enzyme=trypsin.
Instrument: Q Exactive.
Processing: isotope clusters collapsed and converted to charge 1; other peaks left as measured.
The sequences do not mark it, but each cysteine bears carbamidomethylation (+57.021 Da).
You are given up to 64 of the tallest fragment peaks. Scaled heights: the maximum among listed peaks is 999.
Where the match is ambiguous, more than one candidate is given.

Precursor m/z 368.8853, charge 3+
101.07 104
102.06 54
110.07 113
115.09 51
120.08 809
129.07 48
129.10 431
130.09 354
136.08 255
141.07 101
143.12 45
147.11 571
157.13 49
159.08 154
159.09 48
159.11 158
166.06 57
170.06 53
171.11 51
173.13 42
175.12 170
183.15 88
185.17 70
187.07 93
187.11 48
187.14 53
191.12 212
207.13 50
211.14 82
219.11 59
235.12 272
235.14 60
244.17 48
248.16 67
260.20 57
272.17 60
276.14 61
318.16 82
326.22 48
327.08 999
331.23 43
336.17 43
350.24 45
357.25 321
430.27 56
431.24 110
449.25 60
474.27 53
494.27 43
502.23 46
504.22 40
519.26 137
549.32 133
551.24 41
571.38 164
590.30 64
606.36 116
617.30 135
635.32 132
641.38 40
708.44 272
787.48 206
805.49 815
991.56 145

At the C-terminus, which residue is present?
K = lysine.

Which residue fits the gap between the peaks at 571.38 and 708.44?
Subtraction gives 137.06, which matches the residue mass of histidine (H) (137.06).

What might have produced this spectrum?
IGEPHTIPIK (prob. 99%)

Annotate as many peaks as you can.
immonium E 102.06
immonium H 110.07
y1-18 129.10
y1-17 130.09
a2 143.12
y1 147.11
b2 171.11
y2 260.20
int. PHT-18 318.16
int. PHT 336.17
y3 357.25
int. PHTI 449.25
y5 571.38
b6-18 617.30
b6 635.32
y6 708.44
y7-18 787.48
y7 805.49
y9 991.56

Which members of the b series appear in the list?
b2 and b6.